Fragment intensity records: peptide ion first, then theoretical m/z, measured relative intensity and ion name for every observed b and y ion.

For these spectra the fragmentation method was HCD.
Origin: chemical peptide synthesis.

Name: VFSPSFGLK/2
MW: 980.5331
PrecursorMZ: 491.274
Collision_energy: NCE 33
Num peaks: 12
147.113 7 y1
247.144 28 b2
260.197 3 y2
317.218 14 y3
324.689 12 y6 2+
334.176 4 b3
368.205 2 y7 2+
464.287 13 y4
551.319 13 y5
648.372 49 y6
735.404 100 y7
882.472 27 y8

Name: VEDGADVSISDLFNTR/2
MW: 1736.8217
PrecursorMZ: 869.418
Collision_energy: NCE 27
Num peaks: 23
175.119 2 y1
229.118 13 b2
276.167 4 y2
344.145 7 b3
390.210 8 y3
401.167 3 b4
472.204 7 b5
537.278 12 y4
587.231 24 b6
650.362 13 y5
686.299 14 b7
765.389 13 y6
773.331 4 b8
819.884 2 y15 2+
852.421 52 y7
886.415 2 b9
965.505 27 y8
1052.537 100 y9
1151.605 23 y10
1266.632 30 y11
1337.670 5 y12
1394.691 8 y13
1509.718 11 y14

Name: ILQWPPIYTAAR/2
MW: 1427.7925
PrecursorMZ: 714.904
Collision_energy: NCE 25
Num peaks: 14
175.119 2 y1
227.175 8 b2
355.234 43 b3
444.751 29 y8 2+
537.790 3 y9 2+
541.313 15 b4
581.304 3 y5
601.819 3 y10 2+
638.366 2 b5
658.362 3 y11 2+
791.441 10 y7
888.494 100 y8
1074.573 28 y9
1202.632 6 y10

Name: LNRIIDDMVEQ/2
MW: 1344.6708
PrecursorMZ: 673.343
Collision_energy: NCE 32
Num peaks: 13
147.076 67 y1
276.119 17 y2
375.187 3 y3
384.235 7 b3
420.732 6 b7 2+
486.253 6 b8 2+
497.319 4 b4
610.404 10 b5
725.430 30 b6
840.457 81 b7
971.498 100 b8
1070.566 69 b9
1199.609 61 b10

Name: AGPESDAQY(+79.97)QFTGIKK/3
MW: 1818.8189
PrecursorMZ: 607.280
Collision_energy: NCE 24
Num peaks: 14
129.066 20 b2
147.113 7 y1
355.161 7 b4
445.313 7 y4
532.762 7 y8 2+
546.361 13 y5
628.257 7 b7
632.310 20 y10 2+
689.824 27 y11 2+
693.429 13 y6
733.340 100 y12 2+
797.861 40 y13 2+
846.387 80 y14 2+
874.898 27 y15 2+

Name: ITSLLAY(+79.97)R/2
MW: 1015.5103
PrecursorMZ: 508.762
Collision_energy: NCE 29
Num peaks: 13
175.119 4 y1
215.139 23 b2
301.639 3 y4 2+
302.171 6 b3
358.181 2 y5 2+
415.255 4 b4
418.149 7 y2
452.220 1 y7 2+
489.186 40 y3
602.270 55 y4
715.354 20 y5
802.386 100 y6
903.434 36 y7

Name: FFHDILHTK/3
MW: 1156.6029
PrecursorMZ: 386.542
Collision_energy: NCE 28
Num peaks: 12
147.113 12 y1
193.113 8 y3 2+
248.160 27 y2
363.711 7 y6 2+
385.219 30 y3
432.240 100 y7 2+
498.303 19 y4
505.775 42 y8 2+
547.230 24 b4
611.388 11 y5
660.314 13 b5
726.414 47 y6

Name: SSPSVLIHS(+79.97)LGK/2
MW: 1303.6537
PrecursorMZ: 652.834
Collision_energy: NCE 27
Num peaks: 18
147.113 7 y1
175.071 10 b2
204.134 7 y2
317.218 5 y3
359.156 3 b4
458.225 4 b5
484.217 6 y4
565.802 100 y10 2+
571.309 4 b6
609.318 10 y11 2+
621.276 9 y5
734.360 12 y6
821.452 4 b8
847.444 21 y7
946.512 6 y8
1033.544 7 y9
1130.597 11 y10
1158.555 3 b11